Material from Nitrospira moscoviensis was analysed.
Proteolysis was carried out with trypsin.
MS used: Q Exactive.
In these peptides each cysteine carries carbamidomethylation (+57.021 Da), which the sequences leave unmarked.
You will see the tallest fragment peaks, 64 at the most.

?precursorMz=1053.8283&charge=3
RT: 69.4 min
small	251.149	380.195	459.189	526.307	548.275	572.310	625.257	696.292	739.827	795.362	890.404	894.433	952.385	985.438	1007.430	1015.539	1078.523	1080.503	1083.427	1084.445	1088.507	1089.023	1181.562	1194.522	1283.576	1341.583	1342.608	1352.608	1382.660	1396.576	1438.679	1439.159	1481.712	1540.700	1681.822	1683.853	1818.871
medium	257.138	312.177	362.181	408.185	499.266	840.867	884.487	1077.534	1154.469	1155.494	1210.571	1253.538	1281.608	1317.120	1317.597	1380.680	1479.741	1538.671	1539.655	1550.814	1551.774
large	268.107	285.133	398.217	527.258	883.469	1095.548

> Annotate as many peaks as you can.
312.177,y2
526.307,y4
883.469,y8
1095.548,y10
548.275,y10++
1210.571,y11
1281.608,y12
1380.680,y13
1479.741,y14
1681.822,y16
1818.871,y17
1317.120,y24++
285.133,b2
398.217,b3
527.258,b4
985.438,b8
1181.562,b10
1341.583,b11
739.827,b12++
840.867,b14++
890.404,b15++
1317.597,b24++
1077.534,y10-H2O
1078.523,y10-NH3
257.138,a2
499.266,a4
251.149,int. HL
459.189,int. PMET
625.257,int. PVCHM
696.292,int. PVCHMA

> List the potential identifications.
FHLEPMETPVCHMAVVADPDGNSVTIHR (prob. 99%)